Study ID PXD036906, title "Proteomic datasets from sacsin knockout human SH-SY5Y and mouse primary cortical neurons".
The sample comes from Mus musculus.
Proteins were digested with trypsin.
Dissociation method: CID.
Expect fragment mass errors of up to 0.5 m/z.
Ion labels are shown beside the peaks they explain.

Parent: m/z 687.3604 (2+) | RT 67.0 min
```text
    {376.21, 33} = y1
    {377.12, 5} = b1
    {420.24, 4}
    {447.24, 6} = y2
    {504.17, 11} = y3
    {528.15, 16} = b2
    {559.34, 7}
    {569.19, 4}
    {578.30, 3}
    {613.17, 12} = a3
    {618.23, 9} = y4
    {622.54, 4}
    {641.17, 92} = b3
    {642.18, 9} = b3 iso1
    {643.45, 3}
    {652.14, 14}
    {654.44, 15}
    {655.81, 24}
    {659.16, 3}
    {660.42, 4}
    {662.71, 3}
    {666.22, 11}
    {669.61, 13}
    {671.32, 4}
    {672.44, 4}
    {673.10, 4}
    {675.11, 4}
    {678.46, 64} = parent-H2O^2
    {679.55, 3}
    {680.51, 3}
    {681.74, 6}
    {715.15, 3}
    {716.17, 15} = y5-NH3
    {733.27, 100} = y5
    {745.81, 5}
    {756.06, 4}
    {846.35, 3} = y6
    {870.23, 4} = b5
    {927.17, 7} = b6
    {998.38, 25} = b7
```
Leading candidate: (+229.16)-FC(+47.98)LDNGAK(+229.16) - strong
Modified residues: a TMT 6/10/11-plex tag on the N-terminus, trioxidation on C2 and a TMT 6/10/11-plex tag on K8
Elemental formula: C53[13C]8H98N12[15N]2O19S
Calculated monoisotopic mass: 1372.7062 Da
Precursor error: +0.0 ppm
Matched intensity: 73%
Backbone bonds with an ion: 7 of 7
Source protein: Phosphoglycerate kinase 1 (Pgk1, P09411)
Location: 49-56
Neutral mass: 1372.706 Da